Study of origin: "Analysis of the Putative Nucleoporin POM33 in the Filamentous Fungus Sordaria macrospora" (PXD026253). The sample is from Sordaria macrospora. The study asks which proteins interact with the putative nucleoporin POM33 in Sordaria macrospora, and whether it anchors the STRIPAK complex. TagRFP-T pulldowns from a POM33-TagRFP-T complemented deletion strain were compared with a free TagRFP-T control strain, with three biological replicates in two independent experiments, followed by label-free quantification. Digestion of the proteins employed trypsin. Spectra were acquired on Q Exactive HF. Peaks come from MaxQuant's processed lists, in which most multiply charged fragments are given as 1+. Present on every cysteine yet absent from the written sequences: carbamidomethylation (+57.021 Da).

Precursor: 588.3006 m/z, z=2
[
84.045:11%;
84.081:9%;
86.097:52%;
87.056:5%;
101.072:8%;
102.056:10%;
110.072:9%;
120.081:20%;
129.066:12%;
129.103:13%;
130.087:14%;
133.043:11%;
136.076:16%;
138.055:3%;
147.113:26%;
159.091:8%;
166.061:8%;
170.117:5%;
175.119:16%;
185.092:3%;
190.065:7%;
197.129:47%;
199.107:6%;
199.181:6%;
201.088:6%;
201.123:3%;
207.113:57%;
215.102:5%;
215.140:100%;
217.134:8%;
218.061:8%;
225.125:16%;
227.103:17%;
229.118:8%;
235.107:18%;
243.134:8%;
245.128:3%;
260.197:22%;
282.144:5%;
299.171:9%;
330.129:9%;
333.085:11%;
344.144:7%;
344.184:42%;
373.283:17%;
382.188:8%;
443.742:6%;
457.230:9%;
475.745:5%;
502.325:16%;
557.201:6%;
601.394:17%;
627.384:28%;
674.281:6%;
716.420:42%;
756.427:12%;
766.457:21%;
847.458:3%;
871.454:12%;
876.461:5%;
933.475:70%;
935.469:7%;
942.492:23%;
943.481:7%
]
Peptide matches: {"EIGCDVELLK": 0.99}
Chemical formula: C50H86N12O18S | Calculated mass: 1174.5904 Da | Error: -3.2 ppm | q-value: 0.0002 | From protein: pyridoxal 5'-phosphate synthase (glutamine hydrolyzing) (SMACR_04671, A0A8S8ZUG5) | Position in protein: 195-204 | Stretches of unproven order: E1-I2, G3-C4
Marked peaks: 147.113: y1 +K, 260.197: y2 +L, 373.283: y3 +L, 502.325: y4 +E, 601.394: y5 +V, 716.420: y6 +D, 933.475: y8 +GC, 243.134: b2 +EI, 674.281: b6, 129.103: y1-H2O, 130.087: y1-NH3, 225.125: b2-H2O, 282.144: b3-H2O, 557.201: b5-H2O, 102.056: a1, 215.140: a2, 190.065: int GC-CO, 201.123: int VE-CO, 215.102: int DV, 218.061: int GC, 229.118: int VE, 333.085: int GCD, 344.144: int DVE, 457.230: int DVEL, 84.045: E-H2O immonium, 84.081: K-NH3 immonium, 86.097: L/I immonium, 133.043: C(cam) immonium